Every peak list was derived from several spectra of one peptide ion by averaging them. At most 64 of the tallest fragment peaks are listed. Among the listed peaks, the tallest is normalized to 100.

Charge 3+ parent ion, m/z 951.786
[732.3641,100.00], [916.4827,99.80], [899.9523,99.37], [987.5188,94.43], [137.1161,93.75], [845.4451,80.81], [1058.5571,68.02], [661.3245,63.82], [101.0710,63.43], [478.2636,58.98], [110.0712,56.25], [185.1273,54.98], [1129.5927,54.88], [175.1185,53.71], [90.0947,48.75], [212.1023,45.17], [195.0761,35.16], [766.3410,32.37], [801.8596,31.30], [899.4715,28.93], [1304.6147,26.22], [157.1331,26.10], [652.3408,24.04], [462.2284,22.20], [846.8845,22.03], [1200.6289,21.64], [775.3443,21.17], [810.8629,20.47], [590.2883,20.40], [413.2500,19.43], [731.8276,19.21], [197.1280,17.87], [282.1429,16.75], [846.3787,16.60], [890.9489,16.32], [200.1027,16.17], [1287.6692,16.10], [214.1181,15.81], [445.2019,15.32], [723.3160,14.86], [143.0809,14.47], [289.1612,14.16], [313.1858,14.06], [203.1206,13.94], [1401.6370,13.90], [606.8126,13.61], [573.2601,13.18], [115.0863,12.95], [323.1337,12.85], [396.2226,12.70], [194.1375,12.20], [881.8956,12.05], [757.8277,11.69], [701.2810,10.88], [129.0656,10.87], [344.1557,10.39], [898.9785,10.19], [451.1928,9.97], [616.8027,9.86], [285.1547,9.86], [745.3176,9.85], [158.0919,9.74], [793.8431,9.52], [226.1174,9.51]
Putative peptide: LAQMQQLS(prop)HQDDDSAAAAALAAQTGER [99%]
Chemical formula: C116H189N37O45S | Protein's organism: Escherichia coli | Order taken from the database: L1-A2, M4-D13, T24-E26
Fragment annotation:
- 101.0710: imm. Q
- 110.0712: imm. H
- 115.0863: internal-AA-CO
- 143.0809: internal-AA
- 157.1331: a2
- 158.0919: y1-NH3
- 175.1185: y1
- 185.1273: b2
- 200.1027: internal-AQ
- 214.1181: internal-AAA
- 285.1547: internal-AAAA
- 313.1858: b3
- 344.1557: y3-NH3
- 445.2019: y4-NH3
- 462.2284: y4
- 573.2601: y5-NH3
- 590.2883: y5
- 661.3245: y6
- 732.3641: y7
- 845.4451: y8
- 916.4827: y9
- 987.5188: y10
- 1058.5571: y11
- 1129.5927: y12
- 1200.6289: y13
- 1287.6692: y14

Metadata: Sample species: Escherichia coli. Fragmentation | HCD.